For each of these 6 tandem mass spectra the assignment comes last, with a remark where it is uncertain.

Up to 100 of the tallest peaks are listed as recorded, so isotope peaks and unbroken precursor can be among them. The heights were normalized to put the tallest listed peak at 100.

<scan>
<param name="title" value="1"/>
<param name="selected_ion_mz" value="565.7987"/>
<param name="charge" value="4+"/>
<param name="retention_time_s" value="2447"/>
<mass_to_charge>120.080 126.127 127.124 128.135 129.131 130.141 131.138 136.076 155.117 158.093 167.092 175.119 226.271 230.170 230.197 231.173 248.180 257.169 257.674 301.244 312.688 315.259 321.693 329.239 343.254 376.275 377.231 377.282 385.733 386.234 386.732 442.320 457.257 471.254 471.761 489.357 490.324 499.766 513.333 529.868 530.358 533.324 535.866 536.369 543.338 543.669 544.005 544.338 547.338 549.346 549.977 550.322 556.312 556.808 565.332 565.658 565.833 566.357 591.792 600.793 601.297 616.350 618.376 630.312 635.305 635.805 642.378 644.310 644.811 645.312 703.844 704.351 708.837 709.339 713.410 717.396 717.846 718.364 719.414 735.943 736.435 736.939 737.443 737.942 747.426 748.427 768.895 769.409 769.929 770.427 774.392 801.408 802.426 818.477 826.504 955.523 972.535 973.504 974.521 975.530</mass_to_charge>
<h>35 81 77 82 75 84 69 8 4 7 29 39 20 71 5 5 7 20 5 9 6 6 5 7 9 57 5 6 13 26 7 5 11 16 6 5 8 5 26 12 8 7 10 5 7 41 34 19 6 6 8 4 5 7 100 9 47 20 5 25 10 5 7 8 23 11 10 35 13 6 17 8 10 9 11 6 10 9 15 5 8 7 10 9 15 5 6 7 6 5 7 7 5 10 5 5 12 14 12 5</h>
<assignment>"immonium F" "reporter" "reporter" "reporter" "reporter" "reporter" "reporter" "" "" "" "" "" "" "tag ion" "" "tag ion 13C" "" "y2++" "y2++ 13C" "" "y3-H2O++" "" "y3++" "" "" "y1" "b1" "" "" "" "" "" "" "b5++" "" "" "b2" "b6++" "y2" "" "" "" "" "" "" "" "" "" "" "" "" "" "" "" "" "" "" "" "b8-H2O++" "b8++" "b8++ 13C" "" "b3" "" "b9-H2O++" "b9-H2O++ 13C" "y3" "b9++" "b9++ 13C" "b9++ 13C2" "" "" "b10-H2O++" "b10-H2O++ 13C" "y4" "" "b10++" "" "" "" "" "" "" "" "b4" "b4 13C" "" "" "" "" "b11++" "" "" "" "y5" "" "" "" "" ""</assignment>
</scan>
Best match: (tmt)-FLQEH(cam)GSDSFLAEHK(tmt)
Assignment confidence: 0.75

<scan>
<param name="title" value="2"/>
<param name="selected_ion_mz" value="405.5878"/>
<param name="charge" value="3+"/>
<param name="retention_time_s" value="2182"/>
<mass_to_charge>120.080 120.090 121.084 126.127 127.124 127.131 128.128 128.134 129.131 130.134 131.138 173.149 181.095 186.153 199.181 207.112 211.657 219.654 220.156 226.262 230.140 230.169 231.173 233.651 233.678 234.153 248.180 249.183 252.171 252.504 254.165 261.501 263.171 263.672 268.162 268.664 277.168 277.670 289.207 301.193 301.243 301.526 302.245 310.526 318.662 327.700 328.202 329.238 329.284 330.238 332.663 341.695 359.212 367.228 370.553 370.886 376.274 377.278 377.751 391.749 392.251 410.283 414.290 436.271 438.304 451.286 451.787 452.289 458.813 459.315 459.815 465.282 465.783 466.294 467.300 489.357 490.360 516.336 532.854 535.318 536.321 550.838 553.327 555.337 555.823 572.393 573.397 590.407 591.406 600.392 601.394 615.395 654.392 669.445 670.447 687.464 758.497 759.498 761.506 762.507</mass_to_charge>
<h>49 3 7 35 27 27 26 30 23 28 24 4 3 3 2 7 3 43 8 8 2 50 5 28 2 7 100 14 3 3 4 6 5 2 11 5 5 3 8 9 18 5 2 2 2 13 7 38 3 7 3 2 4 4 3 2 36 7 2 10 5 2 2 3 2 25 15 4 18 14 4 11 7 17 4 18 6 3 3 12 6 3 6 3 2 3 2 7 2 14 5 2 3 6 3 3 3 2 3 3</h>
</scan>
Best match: no confident match

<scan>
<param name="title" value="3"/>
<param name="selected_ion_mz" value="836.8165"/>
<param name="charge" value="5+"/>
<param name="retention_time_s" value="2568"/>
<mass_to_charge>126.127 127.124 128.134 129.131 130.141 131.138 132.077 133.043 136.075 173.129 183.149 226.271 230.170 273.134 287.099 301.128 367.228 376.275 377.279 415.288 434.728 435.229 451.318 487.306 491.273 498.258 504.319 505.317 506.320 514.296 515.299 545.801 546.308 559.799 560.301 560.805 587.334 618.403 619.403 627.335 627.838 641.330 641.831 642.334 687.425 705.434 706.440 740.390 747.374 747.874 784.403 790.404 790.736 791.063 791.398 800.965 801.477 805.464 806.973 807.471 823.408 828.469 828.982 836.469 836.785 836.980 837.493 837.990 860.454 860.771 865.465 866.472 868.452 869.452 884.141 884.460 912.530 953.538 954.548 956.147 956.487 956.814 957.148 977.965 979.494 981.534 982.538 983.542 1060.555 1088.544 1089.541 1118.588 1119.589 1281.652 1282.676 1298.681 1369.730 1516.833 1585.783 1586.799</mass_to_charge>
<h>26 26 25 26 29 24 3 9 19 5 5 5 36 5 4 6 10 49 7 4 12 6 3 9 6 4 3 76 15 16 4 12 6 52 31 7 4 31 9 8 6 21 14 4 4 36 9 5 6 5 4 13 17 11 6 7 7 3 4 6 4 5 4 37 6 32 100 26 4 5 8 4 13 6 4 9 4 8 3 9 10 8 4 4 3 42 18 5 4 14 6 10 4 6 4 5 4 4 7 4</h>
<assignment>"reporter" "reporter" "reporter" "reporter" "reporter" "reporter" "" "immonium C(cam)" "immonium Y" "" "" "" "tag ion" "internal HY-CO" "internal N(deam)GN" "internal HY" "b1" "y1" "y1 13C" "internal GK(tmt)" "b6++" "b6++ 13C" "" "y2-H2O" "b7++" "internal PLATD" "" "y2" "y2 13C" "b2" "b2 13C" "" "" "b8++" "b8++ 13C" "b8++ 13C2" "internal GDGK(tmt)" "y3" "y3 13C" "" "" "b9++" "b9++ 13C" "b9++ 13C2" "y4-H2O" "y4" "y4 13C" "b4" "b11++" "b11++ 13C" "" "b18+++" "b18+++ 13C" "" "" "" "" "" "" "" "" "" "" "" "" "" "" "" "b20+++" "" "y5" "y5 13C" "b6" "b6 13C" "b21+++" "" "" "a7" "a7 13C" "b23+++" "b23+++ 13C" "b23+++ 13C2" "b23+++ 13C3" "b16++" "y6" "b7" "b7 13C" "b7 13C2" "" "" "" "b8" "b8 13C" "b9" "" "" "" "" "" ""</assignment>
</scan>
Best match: (tmt)-HFPEAGIHYPDSTTGDGK(tmt)PLATDYN(deam)GNC(cam)SLEK(tmt)
Assignment confidence: 0.75
Alternatives: (tmt)-HFPEAGIHYPDSTTGDGK(tmt)PLATDYNGN(deam)C(cam)SLEK(tmt) [0.10]
Protein match: NADH dehydrogenase [ubiquinone] 1 alpha subcomplex subunit 10, mitochondrial (NDUFA10, O95299)

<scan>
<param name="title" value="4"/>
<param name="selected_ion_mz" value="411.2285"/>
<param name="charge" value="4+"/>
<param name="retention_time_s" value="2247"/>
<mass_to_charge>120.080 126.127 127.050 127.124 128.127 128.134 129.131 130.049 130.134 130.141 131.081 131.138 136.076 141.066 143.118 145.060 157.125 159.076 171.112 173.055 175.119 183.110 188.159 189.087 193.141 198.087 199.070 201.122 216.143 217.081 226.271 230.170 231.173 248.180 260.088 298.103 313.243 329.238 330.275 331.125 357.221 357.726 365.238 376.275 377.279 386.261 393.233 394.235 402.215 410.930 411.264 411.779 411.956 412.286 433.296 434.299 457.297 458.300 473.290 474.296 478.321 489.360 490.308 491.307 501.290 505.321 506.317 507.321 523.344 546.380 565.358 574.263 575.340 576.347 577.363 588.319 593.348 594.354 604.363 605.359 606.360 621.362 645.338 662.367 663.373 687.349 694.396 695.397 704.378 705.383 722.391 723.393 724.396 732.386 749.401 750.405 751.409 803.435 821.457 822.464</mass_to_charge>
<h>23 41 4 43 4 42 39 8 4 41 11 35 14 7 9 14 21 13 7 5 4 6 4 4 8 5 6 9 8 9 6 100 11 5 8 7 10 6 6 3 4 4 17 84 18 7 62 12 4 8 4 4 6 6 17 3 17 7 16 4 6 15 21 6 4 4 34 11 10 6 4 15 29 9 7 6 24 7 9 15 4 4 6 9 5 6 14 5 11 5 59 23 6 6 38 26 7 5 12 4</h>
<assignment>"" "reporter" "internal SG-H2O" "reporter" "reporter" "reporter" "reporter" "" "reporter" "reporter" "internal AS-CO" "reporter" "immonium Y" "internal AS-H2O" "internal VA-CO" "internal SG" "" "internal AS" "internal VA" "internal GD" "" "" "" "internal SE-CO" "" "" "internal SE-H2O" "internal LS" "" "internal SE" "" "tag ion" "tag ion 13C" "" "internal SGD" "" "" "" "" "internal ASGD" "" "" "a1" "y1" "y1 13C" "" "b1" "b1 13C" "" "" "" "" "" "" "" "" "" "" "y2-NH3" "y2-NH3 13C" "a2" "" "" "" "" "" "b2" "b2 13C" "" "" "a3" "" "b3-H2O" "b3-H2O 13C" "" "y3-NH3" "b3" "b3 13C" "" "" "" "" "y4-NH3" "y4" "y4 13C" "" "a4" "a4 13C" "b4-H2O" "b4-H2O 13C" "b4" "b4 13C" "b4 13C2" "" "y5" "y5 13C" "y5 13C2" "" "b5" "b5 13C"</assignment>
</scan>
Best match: (tmt)-YLSEVASGDNK(tmt) selected as M+1
Assignment confidence: 0.99
Modifications: a TMT 6/10/11-plex tag on the N-terminus and a TMT 6/10/11-plex tag on K11
Formula: C66[13C]8H119N15[15N]2O24
Protein match: 14-3-3 protein beta/alpha (YWHAB, P31946)

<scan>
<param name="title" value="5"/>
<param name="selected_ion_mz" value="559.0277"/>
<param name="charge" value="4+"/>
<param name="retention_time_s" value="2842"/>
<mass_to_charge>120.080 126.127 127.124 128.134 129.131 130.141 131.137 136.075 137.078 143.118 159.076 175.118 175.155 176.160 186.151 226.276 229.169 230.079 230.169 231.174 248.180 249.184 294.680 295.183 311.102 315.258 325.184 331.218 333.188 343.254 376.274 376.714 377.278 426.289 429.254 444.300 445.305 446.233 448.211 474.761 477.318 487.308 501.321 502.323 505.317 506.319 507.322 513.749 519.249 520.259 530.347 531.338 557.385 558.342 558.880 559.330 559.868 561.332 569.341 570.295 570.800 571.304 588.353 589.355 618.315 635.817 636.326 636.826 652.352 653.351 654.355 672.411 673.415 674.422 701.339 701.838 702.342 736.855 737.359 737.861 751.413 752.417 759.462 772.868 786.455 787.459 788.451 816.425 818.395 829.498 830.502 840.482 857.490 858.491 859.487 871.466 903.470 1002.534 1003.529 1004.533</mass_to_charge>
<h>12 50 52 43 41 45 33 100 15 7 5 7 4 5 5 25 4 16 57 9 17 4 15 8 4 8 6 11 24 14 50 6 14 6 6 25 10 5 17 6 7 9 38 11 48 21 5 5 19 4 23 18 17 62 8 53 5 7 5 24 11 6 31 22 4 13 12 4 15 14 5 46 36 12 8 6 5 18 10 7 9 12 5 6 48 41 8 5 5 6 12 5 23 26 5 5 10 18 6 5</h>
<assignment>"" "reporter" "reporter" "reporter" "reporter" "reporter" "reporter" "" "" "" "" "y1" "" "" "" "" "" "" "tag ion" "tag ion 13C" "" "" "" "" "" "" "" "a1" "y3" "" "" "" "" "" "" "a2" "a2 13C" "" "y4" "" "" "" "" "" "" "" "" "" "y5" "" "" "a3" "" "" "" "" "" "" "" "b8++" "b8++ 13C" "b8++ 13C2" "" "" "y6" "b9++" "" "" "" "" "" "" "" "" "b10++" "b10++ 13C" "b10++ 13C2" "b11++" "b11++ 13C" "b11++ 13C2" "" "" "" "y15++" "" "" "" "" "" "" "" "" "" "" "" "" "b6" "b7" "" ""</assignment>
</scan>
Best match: (tmt)-ELSESQVHMMAAAVADGTR selected as M+1
Assignment confidence: 0.95
Modifications: a TMT 6/10/11-plex tag on the N-terminus
Formula: C89[13C]4H155N26[15N]O32S2
Protein match: A-kinase anchor protein 12 (AKAP12, Q02952)

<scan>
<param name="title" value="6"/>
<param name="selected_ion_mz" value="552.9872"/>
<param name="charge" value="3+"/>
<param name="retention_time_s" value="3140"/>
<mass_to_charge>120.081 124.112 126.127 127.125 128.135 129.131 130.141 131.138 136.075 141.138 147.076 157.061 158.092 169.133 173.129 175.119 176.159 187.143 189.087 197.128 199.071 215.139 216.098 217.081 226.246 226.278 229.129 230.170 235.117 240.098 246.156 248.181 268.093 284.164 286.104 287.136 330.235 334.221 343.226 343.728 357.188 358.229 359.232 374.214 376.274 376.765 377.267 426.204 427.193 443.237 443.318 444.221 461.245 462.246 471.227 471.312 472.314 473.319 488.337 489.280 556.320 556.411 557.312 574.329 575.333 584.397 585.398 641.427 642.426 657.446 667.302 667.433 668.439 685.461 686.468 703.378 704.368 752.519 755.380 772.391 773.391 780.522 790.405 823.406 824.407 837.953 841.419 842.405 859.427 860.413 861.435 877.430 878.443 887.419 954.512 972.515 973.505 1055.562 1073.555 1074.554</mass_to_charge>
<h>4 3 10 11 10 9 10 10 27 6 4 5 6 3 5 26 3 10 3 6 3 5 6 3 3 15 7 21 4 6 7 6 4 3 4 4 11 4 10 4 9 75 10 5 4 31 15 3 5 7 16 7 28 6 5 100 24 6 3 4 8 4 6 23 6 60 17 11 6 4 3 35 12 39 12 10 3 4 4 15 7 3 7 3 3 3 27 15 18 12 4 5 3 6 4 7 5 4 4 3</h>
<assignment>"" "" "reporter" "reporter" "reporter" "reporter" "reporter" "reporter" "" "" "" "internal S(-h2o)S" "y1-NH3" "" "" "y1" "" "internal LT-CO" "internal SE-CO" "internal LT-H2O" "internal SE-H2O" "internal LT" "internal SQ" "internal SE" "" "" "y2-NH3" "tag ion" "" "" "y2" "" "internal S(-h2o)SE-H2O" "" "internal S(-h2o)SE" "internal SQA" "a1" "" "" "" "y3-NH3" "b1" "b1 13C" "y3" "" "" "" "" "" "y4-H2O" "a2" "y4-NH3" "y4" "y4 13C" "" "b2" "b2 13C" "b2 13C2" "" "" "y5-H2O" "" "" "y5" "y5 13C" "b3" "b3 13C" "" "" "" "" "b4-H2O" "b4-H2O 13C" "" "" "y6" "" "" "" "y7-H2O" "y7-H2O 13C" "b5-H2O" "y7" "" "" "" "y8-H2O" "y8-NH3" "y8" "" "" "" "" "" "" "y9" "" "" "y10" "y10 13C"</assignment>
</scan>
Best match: (tmt)-QLLTLS(-h2o)SELSQAR
Assignment confidence: 0.45
Alternatives: (tmt)-QLLTLSS(-h2o)ELSQAR [0.45]
Positional isomers that this scan does not fully resolve.
Protein match: Ezrin (EZR, P15311)

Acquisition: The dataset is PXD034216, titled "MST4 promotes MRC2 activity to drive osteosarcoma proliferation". Source species: Homo sapiens. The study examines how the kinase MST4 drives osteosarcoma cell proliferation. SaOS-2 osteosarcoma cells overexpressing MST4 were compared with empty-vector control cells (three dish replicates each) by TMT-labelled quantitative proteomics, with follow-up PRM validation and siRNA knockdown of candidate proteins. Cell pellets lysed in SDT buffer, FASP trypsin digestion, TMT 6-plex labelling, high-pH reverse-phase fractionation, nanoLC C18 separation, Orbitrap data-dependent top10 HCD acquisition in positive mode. Conditions of this sample: strain: SaOS-2; material: osteosarcoma cells; tmt mix: MST4 overexpression and empty vector control, three replicates each. Protease: trypsin. Instrument: Orbitrap Fusion; fragmentation: HCD.